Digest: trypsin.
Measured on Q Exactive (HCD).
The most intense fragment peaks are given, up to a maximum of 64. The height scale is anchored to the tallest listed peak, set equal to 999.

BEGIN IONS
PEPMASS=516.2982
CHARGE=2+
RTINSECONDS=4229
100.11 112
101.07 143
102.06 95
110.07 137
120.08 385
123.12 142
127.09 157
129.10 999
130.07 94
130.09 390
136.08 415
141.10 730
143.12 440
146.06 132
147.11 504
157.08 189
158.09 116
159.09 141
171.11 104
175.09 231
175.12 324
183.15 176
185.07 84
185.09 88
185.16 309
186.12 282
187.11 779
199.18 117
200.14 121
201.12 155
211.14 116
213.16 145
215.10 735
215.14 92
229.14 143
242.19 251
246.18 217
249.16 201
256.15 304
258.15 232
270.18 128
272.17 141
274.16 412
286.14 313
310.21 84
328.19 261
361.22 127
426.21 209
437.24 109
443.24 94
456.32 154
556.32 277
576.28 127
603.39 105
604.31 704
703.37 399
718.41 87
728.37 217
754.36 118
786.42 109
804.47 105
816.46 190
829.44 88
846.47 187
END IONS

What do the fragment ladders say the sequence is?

Precursor (2+) at m/z 516.2982: neutral mass 1030.582 Da.

y ions in order from the C-terminus, measured from water plus a proton (19.018):
y1 147.11: +128.09 = K
y2 246.18: +99.07 = V
y4 456.32: +210.14 = a gap (could be L/I + P, in either order)
y5 603.39: +147.07 = F
y6 718.41: +115.02 = D
y7 846.47: +128.06 = Q
From the final y ion to the whole peptide (MH+): 185.12 = K with the terminal +57.02

b ladder from the N-terminus, baseline proton = 1.007:
b1 186.12: +185.11 = K with the terminal +57.02
b 576.28: +390.16 = unidentified residues
b 786.42: +210.14 = a gap (could be L/I + P, in either order)
Interval from the last b ion to the full peptide (MH+ less H2O): 227.16 = a gap (could be K + V, in either order)

Together the steps give [Carbamidomethyl]-KQDF[210.14]VK, with each open stretch written as its mass.

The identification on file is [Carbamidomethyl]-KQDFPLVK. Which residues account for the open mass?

210.14 = PL (calculated 210.137)
Peptide mass: 1030.581 Da (calculated).

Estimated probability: 0.85
Other possibilities: K[Carbamidomethyl]QDFPLVK 0.05
Interpreted peaks, assuming the first: 101.07 imm Q; 120.08 imm F; 129.10 y1-H2O; 130.09 y1-NH3; 147.11 y1; 186.12 b1; 246.18 y2; 456.32 y4; 576.28 b4; 603.39 y5; 718.41 y6; 786.42 b6; 829.44 y7-NH3; 846.47 y7